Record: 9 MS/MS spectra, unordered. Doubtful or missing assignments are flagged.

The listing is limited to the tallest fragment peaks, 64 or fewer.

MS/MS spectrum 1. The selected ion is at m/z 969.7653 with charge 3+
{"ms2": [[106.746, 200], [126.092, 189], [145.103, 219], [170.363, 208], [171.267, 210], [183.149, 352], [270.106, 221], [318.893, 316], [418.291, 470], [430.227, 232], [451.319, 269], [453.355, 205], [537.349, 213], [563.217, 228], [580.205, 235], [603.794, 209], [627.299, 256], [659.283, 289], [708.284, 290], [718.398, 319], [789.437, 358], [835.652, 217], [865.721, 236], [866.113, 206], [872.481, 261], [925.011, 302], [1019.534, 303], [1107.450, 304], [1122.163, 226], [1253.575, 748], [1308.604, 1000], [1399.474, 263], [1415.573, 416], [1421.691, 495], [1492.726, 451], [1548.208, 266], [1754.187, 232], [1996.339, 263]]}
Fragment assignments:
b1: 418.29
y12-98^2: 659.28
y12^2: 708.28
b4: 718.40
b5: 789.44
b6-18: 872.48
b7: 1019.53
y10-98: 1107.45
b10: 1308.60
y12: 1415.57
b11: 1421.69
b12: 1492.73
Proposed peptide: (itraq8)-LANDATESSDIAPINSADAEES(ph)M(ox)R
How sure: 0.60
Alternative assignments: (itraq8)-LANDATESSDIAPINS(ph)ADAEESM(ox)R - 0.30
The peaks do not settle the modification site.

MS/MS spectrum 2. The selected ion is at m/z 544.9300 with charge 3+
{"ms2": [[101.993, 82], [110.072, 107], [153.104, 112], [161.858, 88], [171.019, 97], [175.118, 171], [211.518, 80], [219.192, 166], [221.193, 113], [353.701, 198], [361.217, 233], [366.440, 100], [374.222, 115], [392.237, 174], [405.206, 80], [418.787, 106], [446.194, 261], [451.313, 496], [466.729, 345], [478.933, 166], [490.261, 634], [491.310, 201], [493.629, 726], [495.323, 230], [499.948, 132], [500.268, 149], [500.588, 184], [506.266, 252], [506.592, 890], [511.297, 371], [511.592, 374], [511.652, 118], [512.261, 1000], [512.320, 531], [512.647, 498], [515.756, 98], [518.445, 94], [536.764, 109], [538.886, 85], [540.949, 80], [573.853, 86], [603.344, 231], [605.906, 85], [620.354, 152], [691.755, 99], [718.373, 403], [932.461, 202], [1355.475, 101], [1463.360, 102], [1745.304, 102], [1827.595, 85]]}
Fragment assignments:
y1: 175.12
y3: 361.22
b1: 392.24
y4: 490.26
b2: 491.31
y5: 603.34
b3: 620.35
y6: 718.37
b6-98: 932.46
Proposed peptide: (itraq8)-SVES(ph)QDLESVR
How sure: 0.99
Alternative assignments: -

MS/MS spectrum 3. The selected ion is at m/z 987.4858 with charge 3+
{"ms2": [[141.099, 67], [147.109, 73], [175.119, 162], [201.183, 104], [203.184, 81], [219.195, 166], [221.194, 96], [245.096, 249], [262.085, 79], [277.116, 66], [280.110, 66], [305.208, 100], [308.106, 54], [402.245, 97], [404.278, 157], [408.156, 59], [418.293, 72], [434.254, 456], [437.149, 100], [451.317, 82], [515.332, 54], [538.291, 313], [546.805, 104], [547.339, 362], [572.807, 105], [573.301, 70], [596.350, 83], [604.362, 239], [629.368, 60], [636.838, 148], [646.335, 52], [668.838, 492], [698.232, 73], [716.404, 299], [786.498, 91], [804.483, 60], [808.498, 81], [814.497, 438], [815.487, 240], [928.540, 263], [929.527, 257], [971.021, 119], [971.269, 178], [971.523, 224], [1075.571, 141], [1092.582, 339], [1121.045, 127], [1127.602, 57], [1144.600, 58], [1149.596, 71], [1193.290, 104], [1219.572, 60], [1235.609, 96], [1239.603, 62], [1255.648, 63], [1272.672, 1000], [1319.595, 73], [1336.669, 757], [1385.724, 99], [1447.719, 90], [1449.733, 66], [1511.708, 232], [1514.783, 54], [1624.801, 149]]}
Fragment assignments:
y1: 175.12
PM(ox) internal: 245.10
NM(ox) internal: 262.09
FE internal: 277.12
C(cam)F-28 internal: 280.11
C(cam)F internal: 308.11
y3: 402.25
PM(ox)Y internal: 408.16
b1: 434.25
C(cam)FE internal: 437.15
y4: 515.33
b2: 547.34
b3: 604.36
y5: 629.37
y11-64^2: 636.84
y11^2: 668.84
y6: 716.40
a5: 786.50
b5: 814.50
b6: 928.54
y8: 929.53
b7: 1075.57
y9: 1092.58
b8: 1235.61
y10: 1239.60
y11-64: 1272.67
y11: 1336.67
b10-64: 1447.72
y12: 1449.73
b10: 1511.71
b11: 1624.80
Proposed peptide: (itraq8)-EIGPINM(ox)C(cam)FEIPM(ox)YNVSNLQVR
How sure: 0.99
Alternative assignments: -

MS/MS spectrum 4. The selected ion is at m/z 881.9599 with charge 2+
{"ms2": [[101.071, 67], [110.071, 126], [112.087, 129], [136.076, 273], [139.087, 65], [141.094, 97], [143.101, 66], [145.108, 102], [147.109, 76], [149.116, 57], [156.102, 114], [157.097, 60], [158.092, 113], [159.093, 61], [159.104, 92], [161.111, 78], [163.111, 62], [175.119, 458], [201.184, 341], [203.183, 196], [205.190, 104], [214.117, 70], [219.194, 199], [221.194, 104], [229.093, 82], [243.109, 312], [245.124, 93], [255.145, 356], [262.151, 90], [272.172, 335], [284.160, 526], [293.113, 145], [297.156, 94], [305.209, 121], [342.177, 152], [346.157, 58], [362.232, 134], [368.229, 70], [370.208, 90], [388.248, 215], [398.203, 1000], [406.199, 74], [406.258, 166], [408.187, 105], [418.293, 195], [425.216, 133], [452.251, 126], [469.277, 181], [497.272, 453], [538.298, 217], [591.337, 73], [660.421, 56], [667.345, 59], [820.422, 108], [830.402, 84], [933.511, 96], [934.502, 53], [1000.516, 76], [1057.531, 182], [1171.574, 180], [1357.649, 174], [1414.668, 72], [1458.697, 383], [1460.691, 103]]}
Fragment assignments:
immonium R-17: 112.09
immonium Y: 136.08
y1-17: 158.09
immonium W: 159.09
y1: 175.12
NGG internal: 229.09
y2-17: 245.12
y2: 262.15
NGGI internal: 342.18
IYE internal: 406.20
b1: 406.26
y3-17: 408.19
y3: 425.22
y4: 538.30
y5: 667.35
b5: 820.42
y6: 830.40
b6: 933.51
y8: 1000.52
y9: 1057.53
y10: 1171.57
y11: 1357.65
Proposed peptide: (itraq8)-TWNGGIYEIYSR
How sure: 0.99
Alternative assignments: -

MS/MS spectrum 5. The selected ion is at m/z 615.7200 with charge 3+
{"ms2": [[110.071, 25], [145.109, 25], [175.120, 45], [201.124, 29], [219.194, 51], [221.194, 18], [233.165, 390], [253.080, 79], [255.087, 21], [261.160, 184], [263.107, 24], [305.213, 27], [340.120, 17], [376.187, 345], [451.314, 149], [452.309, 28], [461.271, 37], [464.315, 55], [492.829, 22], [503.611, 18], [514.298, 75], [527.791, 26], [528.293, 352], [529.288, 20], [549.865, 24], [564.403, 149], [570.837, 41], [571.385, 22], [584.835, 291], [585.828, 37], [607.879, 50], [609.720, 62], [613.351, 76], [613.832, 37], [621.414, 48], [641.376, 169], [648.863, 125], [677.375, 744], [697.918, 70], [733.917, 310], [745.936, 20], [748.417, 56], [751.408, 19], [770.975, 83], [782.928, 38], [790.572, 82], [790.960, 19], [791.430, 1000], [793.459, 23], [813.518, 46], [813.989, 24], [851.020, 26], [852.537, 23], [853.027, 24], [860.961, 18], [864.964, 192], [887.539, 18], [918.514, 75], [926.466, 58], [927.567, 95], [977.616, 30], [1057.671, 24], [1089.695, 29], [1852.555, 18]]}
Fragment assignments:
immonium H: 110.07
whole tag: 305.21
y1: 451.31
y5^2: 464.32
y6^2: 492.83
b8^2: 528.29
y2: 564.40
b9^2: 584.84
p-18^3: 609.72
b10^2: 641.38
b11^2: 697.92
b5: 748.42
y4: 790.57
b7: 918.51
Proposed peptide: (itraq8)-SAGVELGHILLK(itraq8)
How sure: 0.99
Alternative assignments: -

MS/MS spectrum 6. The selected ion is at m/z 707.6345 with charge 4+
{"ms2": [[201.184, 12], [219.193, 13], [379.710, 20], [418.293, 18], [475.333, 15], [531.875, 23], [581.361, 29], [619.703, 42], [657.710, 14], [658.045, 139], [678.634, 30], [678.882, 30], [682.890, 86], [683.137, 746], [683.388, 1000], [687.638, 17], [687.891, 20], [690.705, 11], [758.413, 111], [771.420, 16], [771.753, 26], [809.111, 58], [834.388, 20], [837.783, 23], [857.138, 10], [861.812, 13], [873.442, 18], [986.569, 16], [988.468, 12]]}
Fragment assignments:
y7^2: 379.71
b1: 418.29
b3^2: 475.33
b4^2: 531.88
p-98^4: 683.14
p-98^4 M+1: 683.39
b12^3: 690.71
y7: 758.41
y15-98^2: 834.39
y8: 873.44
b12-98^2: 986.57
y9: 988.47
Proposed peptide: (itraq8)-LVK(itraq8)LPS(ph)RLEDDDPSAQLSR
How sure: 0.90
Alternative assignments: -

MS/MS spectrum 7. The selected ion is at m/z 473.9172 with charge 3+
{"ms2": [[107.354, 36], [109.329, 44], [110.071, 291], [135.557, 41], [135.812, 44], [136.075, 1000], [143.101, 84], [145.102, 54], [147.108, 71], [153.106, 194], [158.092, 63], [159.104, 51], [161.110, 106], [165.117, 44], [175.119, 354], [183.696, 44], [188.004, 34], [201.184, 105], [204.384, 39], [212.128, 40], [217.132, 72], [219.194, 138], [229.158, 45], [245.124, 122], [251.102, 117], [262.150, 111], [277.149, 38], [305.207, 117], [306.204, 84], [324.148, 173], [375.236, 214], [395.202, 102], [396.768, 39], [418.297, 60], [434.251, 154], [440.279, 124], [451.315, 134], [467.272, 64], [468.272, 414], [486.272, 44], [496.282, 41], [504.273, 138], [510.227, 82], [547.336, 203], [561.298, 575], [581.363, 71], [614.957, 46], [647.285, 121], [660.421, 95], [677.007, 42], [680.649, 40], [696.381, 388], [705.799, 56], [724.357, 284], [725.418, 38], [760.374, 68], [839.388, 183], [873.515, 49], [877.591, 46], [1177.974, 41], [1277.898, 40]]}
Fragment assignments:
immonium Y: 136.08
y1-17: 158.09
y1: 175.12
y2-17: 245.12
y2: 262.15
y3: 375.24
a1: 440.28
b1: 468.27
y4-18: 486.27
y4: 504.27
y5: 561.30
b2: 581.36
b3: 696.38
y6: 724.36
y7: 839.39
Proposed peptide: (itraq8)-YLDYGEISR
How sure: 0.99
Alternative assignments: -

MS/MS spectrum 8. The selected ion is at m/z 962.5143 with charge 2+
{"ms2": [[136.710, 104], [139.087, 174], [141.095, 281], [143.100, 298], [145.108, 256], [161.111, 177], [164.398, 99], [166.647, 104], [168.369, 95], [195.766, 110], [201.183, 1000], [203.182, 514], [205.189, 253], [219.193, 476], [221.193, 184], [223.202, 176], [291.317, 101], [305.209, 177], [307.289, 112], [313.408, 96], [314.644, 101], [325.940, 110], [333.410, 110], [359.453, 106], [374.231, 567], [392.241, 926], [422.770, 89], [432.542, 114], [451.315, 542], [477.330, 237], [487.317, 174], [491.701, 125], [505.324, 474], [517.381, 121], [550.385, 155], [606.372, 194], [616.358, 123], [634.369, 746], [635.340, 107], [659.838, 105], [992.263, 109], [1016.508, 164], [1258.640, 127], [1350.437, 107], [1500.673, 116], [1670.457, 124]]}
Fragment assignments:
whole tag: 305.21
b1: 392.24
y1: 451.32
a2: 477.33
b2-18: 487.32
b2: 505.32
y2: 550.39
a3: 606.37
b3-18: 616.36
b3: 634.37
Proposed peptide: (itraq8)-SIES(ph)SSTGLQVK(itraq8)
How sure: 0.40
Alternative assignments: (itraq8)-SIESS(ph)STGLQVK(itraq8) - 0.25; (itraq8)-SIESSS(ph)TGLQVK(itraq8) - 0.15; (itraq8)-SIESSST(ph)GLQVK(itraq8) - 0.05
The peaks do not settle the modification site.

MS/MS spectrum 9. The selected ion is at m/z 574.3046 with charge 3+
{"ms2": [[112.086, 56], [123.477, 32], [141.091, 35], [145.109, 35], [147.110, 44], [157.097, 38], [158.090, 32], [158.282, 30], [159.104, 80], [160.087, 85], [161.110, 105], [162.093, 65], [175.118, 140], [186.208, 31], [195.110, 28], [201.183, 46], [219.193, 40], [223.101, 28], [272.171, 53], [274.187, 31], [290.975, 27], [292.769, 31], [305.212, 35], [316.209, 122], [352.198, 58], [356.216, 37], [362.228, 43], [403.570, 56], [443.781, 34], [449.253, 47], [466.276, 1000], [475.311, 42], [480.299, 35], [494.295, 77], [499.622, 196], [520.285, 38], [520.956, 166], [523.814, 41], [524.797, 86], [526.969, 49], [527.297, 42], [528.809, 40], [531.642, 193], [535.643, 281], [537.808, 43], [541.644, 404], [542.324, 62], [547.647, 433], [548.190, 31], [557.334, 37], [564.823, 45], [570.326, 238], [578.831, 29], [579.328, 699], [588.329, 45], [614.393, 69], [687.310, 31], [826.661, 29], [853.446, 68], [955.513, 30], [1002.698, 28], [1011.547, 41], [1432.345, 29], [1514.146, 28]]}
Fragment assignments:
immonium R-17: 112.09
y1-17: 158.09
y1: 175.12
PP internal: 195.11
y2: 272.17
whole tag: 305.21
b3^2: 316.21
y3-17: 352.20
b1: 362.23
b6^2: 443.78
y4-17: 449.25
y4: 466.28
b2: 475.31
b7^2: 494.30
b8-18^2: 528.81
b8^2: 537.81
p-98^3: 541.64
b9-98^2: 579.33
b3-17: 614.39
Proposed peptide: (itraq8)-GLRPASTST(ph)PPPR
How sure: 0.80
Alternative assignments: (itraq8)-GLRPASTS(ph)TPPPR - 0.15
The peaks do not settle the modification site.

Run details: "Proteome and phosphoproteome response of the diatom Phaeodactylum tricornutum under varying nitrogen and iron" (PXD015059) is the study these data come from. Sample organism: Phaeodactylum tricornutum. Proteins were proteolysed with trypsin. The mass spectrometer was LTQ Orbitrap Velos.